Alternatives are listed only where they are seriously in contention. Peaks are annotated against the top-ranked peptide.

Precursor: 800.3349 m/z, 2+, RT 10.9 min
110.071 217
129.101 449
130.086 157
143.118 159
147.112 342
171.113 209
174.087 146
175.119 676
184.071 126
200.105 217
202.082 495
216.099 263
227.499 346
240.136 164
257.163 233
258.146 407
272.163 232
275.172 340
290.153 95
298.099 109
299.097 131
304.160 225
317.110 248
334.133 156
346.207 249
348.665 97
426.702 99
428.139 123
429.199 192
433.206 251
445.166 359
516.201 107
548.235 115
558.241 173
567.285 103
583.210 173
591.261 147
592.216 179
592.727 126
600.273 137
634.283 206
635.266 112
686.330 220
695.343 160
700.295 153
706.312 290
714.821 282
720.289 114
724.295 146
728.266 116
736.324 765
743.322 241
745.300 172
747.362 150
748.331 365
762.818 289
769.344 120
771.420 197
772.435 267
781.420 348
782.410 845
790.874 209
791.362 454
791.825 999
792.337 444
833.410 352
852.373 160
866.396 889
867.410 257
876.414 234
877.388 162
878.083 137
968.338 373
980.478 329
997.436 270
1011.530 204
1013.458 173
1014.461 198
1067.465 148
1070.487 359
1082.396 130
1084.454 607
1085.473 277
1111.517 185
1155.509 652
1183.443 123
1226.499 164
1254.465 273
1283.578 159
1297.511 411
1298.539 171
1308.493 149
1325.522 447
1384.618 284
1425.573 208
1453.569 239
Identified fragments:
- y1 +K, 147.11
- y2 +Q, 275.17
- y3 +A, 346.21
- y7, 769.34
- y8 +P, 866.40
- y9 +M, 997.44
- y10 +S, 1084.45
- y11 +A, 1155.51
- y12 +Q, 1283.58
- y14++ +SD, 743.32
- b2 +NS, 202.08
- b3 +D, 317.11
- b4 +Q, 445.17
- b5 +A, 516.20
- b9, 968.34
- b10 +N, 1082.40
- b11 +T, 1183.44
- b12 +A, 1254.47
- b13 +A, 1325.52
- b14 +Q, 1453.57
- y1-H2O, 129.10
- y1-NH3, 130.09
- y2-NH3, 258.15
- b2-H2O, 184.07
- b3-H2O, 299.10
- b4-NH3, 428.14
- b13-NH3, 1308.49
- a2, 174.09
- a13, 1297.51
- a14, 1425.57
- prec-NH3++, 791.83
Sequence: NSDQASMPDNTAAQK, carrying a sodium ion in place of a proton (+21.982 Da) at an undetermined site
Est. probability: 90%
Source protein: Myosin-9 (MYH9, F1MQ37)
Position in protein: 359-373

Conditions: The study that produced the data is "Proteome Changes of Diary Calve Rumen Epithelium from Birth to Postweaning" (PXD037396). The sample derives from Bos taurus. Experimental condition: strain: Holstein; material: rumen epithelium. Proteins were subjected to digestion with trypsin. Run on Q Exactive HF, fragmented with HCD.